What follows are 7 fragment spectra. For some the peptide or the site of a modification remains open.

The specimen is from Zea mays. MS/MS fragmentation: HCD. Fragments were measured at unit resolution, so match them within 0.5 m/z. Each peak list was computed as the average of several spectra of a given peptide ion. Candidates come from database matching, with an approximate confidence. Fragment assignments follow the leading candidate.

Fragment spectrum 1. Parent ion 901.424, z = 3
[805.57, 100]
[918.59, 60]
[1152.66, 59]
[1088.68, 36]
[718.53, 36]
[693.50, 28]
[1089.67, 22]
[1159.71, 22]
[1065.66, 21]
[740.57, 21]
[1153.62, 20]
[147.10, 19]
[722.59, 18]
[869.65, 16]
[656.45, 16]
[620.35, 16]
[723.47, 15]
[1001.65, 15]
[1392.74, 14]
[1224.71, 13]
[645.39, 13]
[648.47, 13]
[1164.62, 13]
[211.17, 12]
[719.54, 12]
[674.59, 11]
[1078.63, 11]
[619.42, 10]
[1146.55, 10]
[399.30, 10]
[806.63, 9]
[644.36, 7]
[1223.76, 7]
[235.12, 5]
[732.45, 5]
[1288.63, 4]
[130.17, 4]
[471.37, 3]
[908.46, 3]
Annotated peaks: 130.17 y1-NH3; 147.10 y1; 211.17 b2-NH3; 619.42 y5; 693.50 b7; 718.53 y6; 719.54 y6 M+1; 732.45 b8-H2O; 740.57 b15++; 805.57 y7; 806.63 y7 M+1; 918.59 y8; 1065.66 y9; 1146.55 b12-H2O; 1152.66 y10; 1153.62 y10 M+1; 1164.62 b12; 1223.76 y11; 1392.74 b14
First choice: LNEGAAHGPTESNNSASM[Oxidation]LSVETIEK
How sure: very likely
Molecular formula: C110H180N32O45S
Matched intensity: 63%

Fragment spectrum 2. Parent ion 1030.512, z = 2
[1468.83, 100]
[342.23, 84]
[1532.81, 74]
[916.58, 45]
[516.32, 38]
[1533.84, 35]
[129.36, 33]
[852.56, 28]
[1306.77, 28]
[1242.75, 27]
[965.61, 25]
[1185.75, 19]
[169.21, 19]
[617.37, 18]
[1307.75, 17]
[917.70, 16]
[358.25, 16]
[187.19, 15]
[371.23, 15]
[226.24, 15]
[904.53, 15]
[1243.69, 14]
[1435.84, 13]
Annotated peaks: 342.23 b3; 516.32 y4; 916.58 y8; 1306.77 y12; 1307.75 y12 M+1; 1435.84 y13; 1532.81 y14; 1533.84 y14 M+1
First choice: LIDWPEGGYLTADLPM[Oxidation]PR
How sure: very likely
Molecular formula: C94H142N22O28S
Matched intensity: 47%

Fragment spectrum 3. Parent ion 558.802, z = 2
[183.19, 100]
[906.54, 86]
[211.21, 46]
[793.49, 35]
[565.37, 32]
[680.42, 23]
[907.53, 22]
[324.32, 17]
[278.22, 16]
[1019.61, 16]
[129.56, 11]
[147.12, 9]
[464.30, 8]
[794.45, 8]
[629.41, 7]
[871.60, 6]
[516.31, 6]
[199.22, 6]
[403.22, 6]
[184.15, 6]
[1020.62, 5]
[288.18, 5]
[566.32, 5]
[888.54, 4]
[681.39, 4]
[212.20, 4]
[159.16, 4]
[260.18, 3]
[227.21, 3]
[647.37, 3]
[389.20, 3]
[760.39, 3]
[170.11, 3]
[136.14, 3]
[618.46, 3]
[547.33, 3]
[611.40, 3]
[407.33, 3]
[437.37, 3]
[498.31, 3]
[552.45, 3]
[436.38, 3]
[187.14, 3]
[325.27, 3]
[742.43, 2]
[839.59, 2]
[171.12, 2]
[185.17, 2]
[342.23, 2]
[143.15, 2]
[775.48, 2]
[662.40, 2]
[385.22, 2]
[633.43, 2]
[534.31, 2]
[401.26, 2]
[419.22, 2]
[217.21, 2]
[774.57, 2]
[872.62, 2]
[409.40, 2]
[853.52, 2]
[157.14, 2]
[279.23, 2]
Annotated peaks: 147.12 y1; 183.19 a2; 211.21 b2; 260.18 y2-H2O; 278.22 y2; 324.32 b3; 407.33 y3; 409.40 a4; 437.37 b4; 464.30 y4; 534.31 b5-H2O; 547.33 y5-H2O; 552.45 b5; 565.37 y5; 566.32 y5 M+1; 662.40 y6-H2O; 680.42 y6; 681.39 y6 M+1; 775.48 y7-H2O; 793.49 y7; 794.45 y7 M+1; 839.59 b8; 888.54 y8-H2O; 906.54 y8; 907.53 y8 M+1; 1019.61 y9; 1020.62 y9 M+1
First choice: PILLDTGEMK
How sure: near certain
Molecular formula: C49H85N11O16S
Matched intensity: 79%

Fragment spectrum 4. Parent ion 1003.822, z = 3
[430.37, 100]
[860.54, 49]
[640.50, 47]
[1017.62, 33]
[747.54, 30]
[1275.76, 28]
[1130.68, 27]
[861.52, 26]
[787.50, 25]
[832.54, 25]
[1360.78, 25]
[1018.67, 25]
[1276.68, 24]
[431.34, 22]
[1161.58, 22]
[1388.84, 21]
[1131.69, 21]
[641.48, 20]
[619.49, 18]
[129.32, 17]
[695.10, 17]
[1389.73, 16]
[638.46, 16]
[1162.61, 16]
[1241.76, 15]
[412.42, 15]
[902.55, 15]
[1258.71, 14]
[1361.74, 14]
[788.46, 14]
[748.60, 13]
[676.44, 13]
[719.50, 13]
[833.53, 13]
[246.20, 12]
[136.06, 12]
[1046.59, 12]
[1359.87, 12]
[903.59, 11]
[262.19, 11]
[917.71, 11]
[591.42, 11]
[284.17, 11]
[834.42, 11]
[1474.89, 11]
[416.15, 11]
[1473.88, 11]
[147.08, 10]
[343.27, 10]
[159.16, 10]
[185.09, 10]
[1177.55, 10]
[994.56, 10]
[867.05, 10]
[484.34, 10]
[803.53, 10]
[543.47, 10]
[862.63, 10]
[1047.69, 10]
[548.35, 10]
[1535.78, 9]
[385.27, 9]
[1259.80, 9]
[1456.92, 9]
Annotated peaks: 147.08 y1; 246.20 y2; 385.27 b3; 412.42 y4-H2O; 430.37 y4; 431.34 y4 M+1; 543.47 y5; 548.35 b4; 591.42 a5; 619.49 b5; 640.50 y6; 641.48 y6 M+1; 676.44 b6; 719.50 a7; 747.54 b7; 748.60 b7 M+1; 787.50 y7; 788.46 y7 M+1; 832.54 a8; 860.54 b8; 861.52 b8 M+1; 902.55 y8; 917.71 b9; 1017.62 y9; 1018.67 y9 M+1; 1046.59 b10; 1047.69 b10 M+1; 1130.68 y10; 1131.69 y10 M+1; 1161.58 b11; 1162.61 b11 M+1; 1241.76 y11-NH3; 1258.71 y11; 1259.80 y11 M+1; 1359.87 y12; 1473.88 y13; 1474.89 y13 M+1
First choice: LRDYAGAIGEDN[Deamidated]IM[Oxidation]NTQLDDFPLPSVK
How sure: toss-up
Could also be: LRDYAGAIGEDNIM[Oxidation]NTQ[Deamidated]LDDFPLPSVK [long shot]; LRDYAGAIGEDNIM[Oxidation]N[Deamidated]TQLDDFPLPSVK [long shot]

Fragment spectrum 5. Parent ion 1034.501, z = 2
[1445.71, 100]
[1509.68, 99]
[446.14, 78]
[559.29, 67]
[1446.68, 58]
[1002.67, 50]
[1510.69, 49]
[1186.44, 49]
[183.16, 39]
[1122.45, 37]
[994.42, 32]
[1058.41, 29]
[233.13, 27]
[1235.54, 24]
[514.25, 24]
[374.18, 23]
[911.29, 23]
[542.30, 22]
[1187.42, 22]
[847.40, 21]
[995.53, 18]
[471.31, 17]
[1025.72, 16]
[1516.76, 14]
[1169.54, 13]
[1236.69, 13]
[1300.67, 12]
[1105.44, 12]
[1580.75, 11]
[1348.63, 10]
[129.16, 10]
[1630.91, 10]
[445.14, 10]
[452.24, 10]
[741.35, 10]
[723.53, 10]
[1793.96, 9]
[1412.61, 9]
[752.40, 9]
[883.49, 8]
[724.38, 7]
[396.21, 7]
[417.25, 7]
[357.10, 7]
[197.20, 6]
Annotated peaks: 183.16 a2; 357.10 b3-NH3; 374.18 b3; 471.31 b4-NH3; 542.30 b5-NH3; 559.29 b5; 741.35 a7; 752.40 b7-NH3; 911.29 y8; 1025.72 p-H2O++; 1058.41 y9; 1169.54 y10-NH3; 1186.44 y10; 1187.42 y10 M+1; 1412.61 y12; 1509.68 y13; 1510.69 y13 M+1; 1580.75 y14
First choice: LPYNAPIIQFSSWM[Oxidation]GGDR
How sure: very likely
Molecular formula: C94H138N24O27S
Matched intensity: 45%

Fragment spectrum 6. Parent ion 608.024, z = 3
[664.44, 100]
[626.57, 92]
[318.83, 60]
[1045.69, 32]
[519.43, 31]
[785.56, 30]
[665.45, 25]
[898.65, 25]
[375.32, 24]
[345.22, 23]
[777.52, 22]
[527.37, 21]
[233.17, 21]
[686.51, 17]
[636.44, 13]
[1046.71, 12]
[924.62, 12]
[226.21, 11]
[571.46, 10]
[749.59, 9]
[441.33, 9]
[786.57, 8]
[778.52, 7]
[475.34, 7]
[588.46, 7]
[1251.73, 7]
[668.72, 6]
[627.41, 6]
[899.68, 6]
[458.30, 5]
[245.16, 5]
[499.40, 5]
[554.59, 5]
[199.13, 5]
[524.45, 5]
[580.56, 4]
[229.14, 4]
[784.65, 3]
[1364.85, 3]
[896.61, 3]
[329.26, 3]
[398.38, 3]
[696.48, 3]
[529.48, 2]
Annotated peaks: 226.21 y2-H2O; 345.22 y3; 398.38 b3; 458.30 y4; 499.40 a4; 519.43 b8++; 527.37 b4; 571.46 y5; 626.57 b10++; 636.44 a5; 664.44 b5; 665.45 b5 M+1; 686.51 y6; 749.59 a6; 777.52 b6; 778.52 b6 M+1; 785.56 y7; 786.57 y7 M+1; 898.65 y8; 899.68 y8 M+1; 924.62 b7; 1045.69 y9; 1046.71 y9 M+1; 1251.73 b10; 1364.85 b11
First choice: LRQEHIFIVDLITPK
How sure: near certain
Molecular formula: C85H140N22O22
Matched intensity: 74%

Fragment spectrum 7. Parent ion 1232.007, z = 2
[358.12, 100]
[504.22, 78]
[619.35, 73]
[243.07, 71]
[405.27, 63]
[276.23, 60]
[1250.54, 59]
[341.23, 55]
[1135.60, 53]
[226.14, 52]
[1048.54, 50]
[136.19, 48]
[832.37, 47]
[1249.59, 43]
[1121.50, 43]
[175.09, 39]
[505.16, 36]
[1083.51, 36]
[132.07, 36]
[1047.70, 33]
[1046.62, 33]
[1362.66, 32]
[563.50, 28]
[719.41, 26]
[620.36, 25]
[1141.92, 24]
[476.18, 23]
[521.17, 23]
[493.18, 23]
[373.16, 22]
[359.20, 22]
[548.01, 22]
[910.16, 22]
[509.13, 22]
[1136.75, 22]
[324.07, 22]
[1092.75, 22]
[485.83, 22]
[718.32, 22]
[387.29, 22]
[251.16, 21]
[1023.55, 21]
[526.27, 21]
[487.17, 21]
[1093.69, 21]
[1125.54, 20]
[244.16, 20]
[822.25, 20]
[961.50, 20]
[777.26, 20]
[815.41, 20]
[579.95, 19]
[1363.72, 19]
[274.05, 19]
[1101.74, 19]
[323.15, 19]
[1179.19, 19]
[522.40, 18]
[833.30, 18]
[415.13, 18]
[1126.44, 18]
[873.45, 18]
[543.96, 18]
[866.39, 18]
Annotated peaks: 136.19 Y immonium; 175.09 y1; 226.14 b2-NH3; 243.07 b2; 276.23 y2; 341.23 b3-NH3; 358.12 b3; 359.20 b3 M+1; 387.29 y3-H2O; 405.27 y3; 487.17 y4-NH3; 493.18 a4; 504.22 y4; 521.17 b4; 619.35 y5; 620.36 y5 M+1; 718.32 y6; 815.41 y7-NH3; 832.37 y7; 833.30 y7 M+1; 961.50 y8; 1048.54 y9; 1135.60 y10; 1136.75 y10 M+1; 1250.54 y11
First choice: NQDYYDDDALN[Deamidated]SSENVDVETR
How sure: toss-up
Could also be: N[Deamidated]QDYYDDDALNSSENVDVETR [long shot]; NQ[Deamidated]DYYDDDALNSSENVDVETR [long shot]